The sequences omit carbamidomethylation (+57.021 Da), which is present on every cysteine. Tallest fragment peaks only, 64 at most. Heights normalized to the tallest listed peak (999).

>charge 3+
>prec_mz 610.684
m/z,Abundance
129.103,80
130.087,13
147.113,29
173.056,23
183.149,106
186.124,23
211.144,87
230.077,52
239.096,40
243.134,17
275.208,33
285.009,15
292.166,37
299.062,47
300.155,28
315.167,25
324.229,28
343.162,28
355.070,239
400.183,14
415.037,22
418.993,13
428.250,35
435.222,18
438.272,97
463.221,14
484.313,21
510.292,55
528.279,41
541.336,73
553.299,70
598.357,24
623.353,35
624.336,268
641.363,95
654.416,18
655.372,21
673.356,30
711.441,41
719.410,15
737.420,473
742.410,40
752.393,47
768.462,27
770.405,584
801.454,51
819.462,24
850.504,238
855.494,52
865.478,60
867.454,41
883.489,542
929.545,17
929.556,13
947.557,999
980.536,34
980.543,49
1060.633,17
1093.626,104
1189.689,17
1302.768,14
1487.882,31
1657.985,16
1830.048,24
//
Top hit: DGGLGKLEIPLLADYKK (confidence 99%)
Molecular formula: C84H140N20O25
Monoisotopic mass: 1829.0299 Da
Protein match: thioredoxin-dependent peroxiredoxin (LOC113495017, A0A7E5VM30)
Species: Trichoplusia ni
Residues whose order the peaks leave open: D1-G2
Identified fragments: y1 at 147.113, y2 at 275.208, y3 at 438.272, y4 at 553.299, y5 at 624.336, y6 at 737.420, y7 at 850.504, y8 at 947.557, y9 at 1060.633, y10 at 1189.689, y11 at 1302.768, y13 at 1487.882, y15 at 1657.985, b2 at 173.056, b3 at 230.077, b4 at 343.162, b5 at 400.183, b6 at 528.279, b7 at 641.363, b8 at 770.405, b9 at 883.489, b10 at 980.543, b11 at 1093.626, y1-H2O at 129.103, y1-NH3 at 130.087, y6-H2O at 719.410, y8-H2O at 929.545, b7-H2O at 623.353, b8-H2O at 752.393, b9-H2O at 865.478, a4 at 315.167, a8 at 742.410, a9 at 855.494, precursor at 1830.048, int IP-CO at 183.149, int GK at 186.124, int IP at 211.144, int LE at 243.134, int YK at 292.166, int LAD at 300.155, int IPL at 324.229, int GKLE at 428.250, int LADY at 463.221, int KLEI at 484.313, int PLLAD at 510.292, int PLLADY at 673.356

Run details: Species in the dataset: Spodoptera frugiperda and Trichoplusia ni. Conditions of this sample: strain: High Five; material: cells; extract: tryptic peptides, high pH reversed-phase prefractionated; method: MaxQuant Andromeda peak list, HCD FTMS. Enzymatic digestion was performed using trypsin. Peaks come from MaxQuant's processed lists, in which most multiply charged fragments are given as 1+.